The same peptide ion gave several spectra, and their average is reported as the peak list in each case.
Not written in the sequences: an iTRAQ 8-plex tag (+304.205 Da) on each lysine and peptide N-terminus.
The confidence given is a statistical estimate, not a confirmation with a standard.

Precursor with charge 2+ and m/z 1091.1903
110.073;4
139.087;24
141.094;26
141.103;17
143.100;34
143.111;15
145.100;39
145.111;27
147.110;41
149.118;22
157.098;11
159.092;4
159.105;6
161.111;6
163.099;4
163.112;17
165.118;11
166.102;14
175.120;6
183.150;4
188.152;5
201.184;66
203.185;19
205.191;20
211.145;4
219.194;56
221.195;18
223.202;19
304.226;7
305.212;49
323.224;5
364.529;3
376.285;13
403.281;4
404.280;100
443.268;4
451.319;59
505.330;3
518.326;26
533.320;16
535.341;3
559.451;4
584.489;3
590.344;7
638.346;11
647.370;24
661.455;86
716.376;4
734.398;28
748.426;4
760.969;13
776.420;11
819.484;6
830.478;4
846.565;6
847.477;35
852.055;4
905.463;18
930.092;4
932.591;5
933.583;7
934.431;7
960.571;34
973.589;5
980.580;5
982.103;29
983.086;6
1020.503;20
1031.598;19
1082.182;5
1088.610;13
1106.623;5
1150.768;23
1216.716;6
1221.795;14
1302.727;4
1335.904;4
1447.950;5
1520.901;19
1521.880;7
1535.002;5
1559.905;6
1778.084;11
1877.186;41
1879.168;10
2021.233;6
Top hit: VNESLLAGKPIK, 99%
PTMs: only the fixed ones | Matched intensity: 42% | Bond coverage: 10 of 11 | Source protein: Erythronate-4-phosphate dehydrogenase (pdxB, P05459) | Order not fixed by the main ion series: P10-I11
Assigned peaks:
| m/z | ion |
|---|---|
| 451.319 | y1 |
| 661.455 | y3 |
| 1150.768 | y5 |
| 1221.795 | y6 |
| 1447.950 | y8 |
| 1535.002 | y9 |
| 1778.084 | y11 |
| 404.280 | b1 |
| 518.326 | b2 |
| 647.370 | b3 |
| 734.398 | b4 |
| 847.477 | b5 |
| 960.571 | b6 |
| 1031.598 | b7 |
| 1088.610 | b8 |
| 1520.901 | b9 |
| 760.969 | b9++ |
| 716.376 | b4-H2O |
| 830.478 | b5-NH3 |
| 376.285 | a1 |
| 819.484 | a5 |
| 1082.182 | p-H2O++ |
| 305.212 | intact tag |
| 1521.880 | b9 isotope |

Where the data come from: The sample under study is from Escherichia coli. Fragmentation type: HCD.